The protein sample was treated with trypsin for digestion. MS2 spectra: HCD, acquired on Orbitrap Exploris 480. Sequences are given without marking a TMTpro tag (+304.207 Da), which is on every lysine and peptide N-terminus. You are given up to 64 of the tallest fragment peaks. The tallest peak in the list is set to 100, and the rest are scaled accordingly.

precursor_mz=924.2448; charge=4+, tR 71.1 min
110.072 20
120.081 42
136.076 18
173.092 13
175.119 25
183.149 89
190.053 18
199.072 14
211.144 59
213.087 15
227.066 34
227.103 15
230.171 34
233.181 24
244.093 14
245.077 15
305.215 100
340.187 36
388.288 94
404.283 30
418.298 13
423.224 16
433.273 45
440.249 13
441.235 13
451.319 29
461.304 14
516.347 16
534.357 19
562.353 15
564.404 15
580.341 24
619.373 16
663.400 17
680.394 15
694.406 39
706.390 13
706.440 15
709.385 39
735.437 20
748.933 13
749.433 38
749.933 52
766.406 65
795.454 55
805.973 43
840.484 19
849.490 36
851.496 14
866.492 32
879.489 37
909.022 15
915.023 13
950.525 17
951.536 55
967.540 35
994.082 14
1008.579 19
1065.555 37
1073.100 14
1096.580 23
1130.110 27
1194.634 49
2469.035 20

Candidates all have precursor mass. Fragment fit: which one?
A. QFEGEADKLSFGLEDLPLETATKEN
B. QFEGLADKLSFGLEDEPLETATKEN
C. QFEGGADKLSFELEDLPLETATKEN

Candidate B. Counting the matched b and y ions gives 10 for A, 18 for B and 10 for C.

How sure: high
Fragment annotation:
694.406,y3
795.454,y4
866.492,y5
967.540,y6
1096.580,y7
433.273,b1
580.341,b2
709.385,b3
766.406,b4
879.489,b5
950.525,b6
1065.555,b7
749.433,b8++
805.973,b9++
849.490,b10++
951.536,b12++
1130.110,b15++
1194.634,b16++
244.093,y2-H2O
245.077,y2-NH3
840.484,b10-H2O++
851.496,a5
173.092,internal TA
183.149,internal PL-CO
211.144,internal PL
227.103,internal EP
340.187,internal EPL
441.235,internal PLET
516.347,internal TK-H2O
534.357,internal TK
562.353,internal KE
619.373,internal ADK
663.400,internal TKE
706.440,internal TATK
120.081,imm. F
305.215,cleaved tag
749.933,b8++ iso1